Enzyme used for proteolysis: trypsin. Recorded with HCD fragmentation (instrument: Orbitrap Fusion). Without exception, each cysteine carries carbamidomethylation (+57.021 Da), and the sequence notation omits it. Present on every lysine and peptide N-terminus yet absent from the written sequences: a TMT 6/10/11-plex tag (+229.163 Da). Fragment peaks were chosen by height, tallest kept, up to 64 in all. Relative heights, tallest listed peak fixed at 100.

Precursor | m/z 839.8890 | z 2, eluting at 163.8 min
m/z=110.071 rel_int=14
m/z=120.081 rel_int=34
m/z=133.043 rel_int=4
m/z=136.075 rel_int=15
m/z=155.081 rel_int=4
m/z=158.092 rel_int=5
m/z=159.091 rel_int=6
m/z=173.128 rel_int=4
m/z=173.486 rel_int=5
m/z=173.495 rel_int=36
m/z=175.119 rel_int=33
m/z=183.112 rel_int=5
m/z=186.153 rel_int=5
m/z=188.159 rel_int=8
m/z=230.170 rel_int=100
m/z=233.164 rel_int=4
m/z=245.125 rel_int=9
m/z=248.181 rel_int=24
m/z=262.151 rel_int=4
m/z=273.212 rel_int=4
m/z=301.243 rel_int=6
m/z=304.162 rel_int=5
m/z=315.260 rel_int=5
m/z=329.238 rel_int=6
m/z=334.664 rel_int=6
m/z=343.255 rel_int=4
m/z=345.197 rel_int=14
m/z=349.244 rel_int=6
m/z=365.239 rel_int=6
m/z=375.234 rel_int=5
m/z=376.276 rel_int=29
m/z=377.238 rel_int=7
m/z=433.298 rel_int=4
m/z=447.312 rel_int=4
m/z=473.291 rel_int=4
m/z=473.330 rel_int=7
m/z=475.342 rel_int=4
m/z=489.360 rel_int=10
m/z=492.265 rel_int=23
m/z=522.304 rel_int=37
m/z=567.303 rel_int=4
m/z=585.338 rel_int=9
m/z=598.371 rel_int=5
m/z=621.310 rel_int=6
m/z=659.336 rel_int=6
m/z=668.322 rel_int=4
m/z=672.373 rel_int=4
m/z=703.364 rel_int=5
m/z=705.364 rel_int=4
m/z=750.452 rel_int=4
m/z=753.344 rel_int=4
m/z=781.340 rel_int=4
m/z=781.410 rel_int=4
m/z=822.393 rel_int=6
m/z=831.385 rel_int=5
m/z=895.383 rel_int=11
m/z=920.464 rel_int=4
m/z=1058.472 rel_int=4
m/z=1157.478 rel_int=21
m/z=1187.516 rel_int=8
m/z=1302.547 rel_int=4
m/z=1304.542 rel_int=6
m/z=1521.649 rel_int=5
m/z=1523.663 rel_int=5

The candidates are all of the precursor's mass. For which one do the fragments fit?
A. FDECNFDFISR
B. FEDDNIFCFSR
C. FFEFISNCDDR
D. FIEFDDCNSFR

It is A, FDECNFDFISR.

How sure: confident, 99%
Peaks accounted for: 120.081 = immonium F, 133.043 = immonium C(cam), 158.092 = y1-NH3, 175.119 = y1, 230.170 = cleaved tag, 245.125 = y2-NH3, 262.151 = y2, 349.244 = a1, 375.234 = y3, 377.238 = b1, 492.265 = b2, 522.304 = y4, 621.310 = b3, 753.344 = a4, 781.340 = b4, 831.385 = prec-NH3 2+, 895.383 = b5, 1058.472 = y8, 1157.478 = b7, 1187.516 = y9, 1302.547 = y10, 1304.542 = b8